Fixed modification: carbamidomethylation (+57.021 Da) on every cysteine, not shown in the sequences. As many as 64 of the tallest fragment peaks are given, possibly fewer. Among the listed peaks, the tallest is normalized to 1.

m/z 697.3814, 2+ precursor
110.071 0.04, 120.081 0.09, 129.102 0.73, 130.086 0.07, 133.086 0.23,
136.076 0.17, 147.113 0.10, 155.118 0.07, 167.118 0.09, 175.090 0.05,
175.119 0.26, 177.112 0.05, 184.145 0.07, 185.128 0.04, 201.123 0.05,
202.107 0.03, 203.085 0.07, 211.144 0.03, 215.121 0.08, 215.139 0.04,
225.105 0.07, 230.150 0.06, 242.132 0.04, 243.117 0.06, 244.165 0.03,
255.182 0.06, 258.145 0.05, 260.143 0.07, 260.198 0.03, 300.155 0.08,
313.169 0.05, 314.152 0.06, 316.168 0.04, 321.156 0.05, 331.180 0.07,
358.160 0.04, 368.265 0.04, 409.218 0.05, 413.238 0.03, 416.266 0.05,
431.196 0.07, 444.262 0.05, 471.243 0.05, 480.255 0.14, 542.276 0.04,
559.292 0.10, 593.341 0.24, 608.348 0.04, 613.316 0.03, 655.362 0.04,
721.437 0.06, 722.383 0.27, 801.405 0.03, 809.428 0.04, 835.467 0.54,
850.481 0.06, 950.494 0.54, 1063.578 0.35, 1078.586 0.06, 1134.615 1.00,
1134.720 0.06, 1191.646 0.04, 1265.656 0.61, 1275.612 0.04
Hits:
#1 KMALDIEIAAYR, probability 99%
Mods: none | Chemical formula: C62H104N16O18S | Monoisotopic mass: 1392.7435 Da | Precursor error: +3.4 ppm | Bonds covered: 10 of 11 | Residues whose order the peaks leave open: A10-Y11
Assigned peaks: y1+ +R at 175.119, y3+ +AY at 409.218, y4+ +A at 480.255, y5+ +I at 593.341, y6+ +E at 722.383, y7+ +I at 835.467, y8+ +D at 950.494, y9+ +L at 1063.578, y10+ +A at 1134.615, y11+ +M at 1265.656, b2+ +KM at 260.143, b3+ +A at 331.180, b4+ +L at 444.262, b5+ +D at 559.292, y2-NH3+ at 321.156, b2-H2O+ at 242.132, b2-NH3+ at 243.117, b3-H2O+ at 313.169, b3-NH3+ at 314.152, a4+ at 416.266, int(MA-CO) at 175.090, int(AL) at 185.128, int(MA) at 203.085, int(ALD) at 300.155, int(MAL) at 316.168, int(DIE) at 358.160, int(ALDI) at 413.238, int(MALD) at 431.196, int(LDIE) at 471.243, Y immonium at 136.076

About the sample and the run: Sample origin: Homo sapiens. Peptides were fragmented with HCD.